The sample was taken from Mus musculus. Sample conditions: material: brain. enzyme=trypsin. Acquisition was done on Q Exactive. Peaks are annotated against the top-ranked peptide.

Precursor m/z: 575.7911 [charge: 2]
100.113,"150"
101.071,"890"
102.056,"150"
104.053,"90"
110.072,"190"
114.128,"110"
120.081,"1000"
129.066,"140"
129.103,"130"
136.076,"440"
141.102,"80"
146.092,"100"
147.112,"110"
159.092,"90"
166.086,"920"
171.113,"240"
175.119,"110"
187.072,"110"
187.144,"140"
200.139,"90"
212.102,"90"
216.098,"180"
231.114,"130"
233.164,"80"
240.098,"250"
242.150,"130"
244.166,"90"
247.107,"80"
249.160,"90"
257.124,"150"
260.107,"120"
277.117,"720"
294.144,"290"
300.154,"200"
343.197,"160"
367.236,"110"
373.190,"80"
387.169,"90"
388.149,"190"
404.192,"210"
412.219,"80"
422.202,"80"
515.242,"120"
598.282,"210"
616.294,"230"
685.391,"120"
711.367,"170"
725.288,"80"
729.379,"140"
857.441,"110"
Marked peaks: 101.071 = imm(Q), 102.056 = imm(E), 120.081 = imm(F), 166.086 = y1, 171.113 = b2, 187.072 = int. GE, 216.098 = int. SQ, 242.150 = int. LQ, 257.124 = int. QQ, 277.117 = y2-NH3, 294.144 = y2, 300.154 = b3, 343.197 = int. QTL, 404.192 = y3-H2O, 422.202 = y3, 515.242 = b5, 598.282 = b6-H2O, 616.294 = b6, 711.367 = b7-H2O, 729.379 = b7, 857.441 = b8
Candidates:
1. LGESQTLQQF, probability 99%
Elemental formula: C50H79N13O18 | Calculated mass: 1149.5666 Da | Error: +0.9 ppm | Source protein: Spectrin alpha chain, non-erythrocytic 1 (Sptan1, P16546) | Location: 1547-1556 | Precursor neutral mass: 1149.568 Da